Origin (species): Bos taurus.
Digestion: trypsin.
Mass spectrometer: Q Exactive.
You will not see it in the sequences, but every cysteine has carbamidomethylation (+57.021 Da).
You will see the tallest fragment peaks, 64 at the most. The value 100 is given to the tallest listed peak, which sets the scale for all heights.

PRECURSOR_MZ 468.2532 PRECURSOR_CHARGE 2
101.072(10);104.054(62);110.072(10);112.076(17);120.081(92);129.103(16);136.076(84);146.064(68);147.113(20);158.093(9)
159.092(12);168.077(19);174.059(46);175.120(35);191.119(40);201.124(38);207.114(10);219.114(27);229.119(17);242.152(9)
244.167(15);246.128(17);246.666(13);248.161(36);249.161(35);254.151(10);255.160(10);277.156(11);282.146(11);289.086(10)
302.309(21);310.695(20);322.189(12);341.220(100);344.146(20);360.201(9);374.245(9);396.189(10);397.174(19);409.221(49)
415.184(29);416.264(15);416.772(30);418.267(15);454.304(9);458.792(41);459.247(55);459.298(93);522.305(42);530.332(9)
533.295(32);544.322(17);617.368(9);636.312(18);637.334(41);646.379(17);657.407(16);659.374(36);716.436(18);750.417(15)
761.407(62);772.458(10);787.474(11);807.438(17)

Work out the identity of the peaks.
175.120: y_1
322.189: y_2
409.221: y_3
522.305: y_4
637.334: y_5
750.417: y_6
807.438: y_7
168.077: b_2-H2O
282.146: b_3-NH3
396.189: b_4-H2O
397.174: b_4-NH3
101.072: a_1
158.093: a_2
459.247: parent-H2O++
120.081: F immonium

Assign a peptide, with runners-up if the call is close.
QGLDLSFR - 99%

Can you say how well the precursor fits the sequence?
With a calculated m/z of 468.2509, the error comes to +4.9 ppm.

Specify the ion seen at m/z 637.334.
At m/z 637.334 the ion is y_5, which denotes the last 5 residues (DLSFR), charge 1+.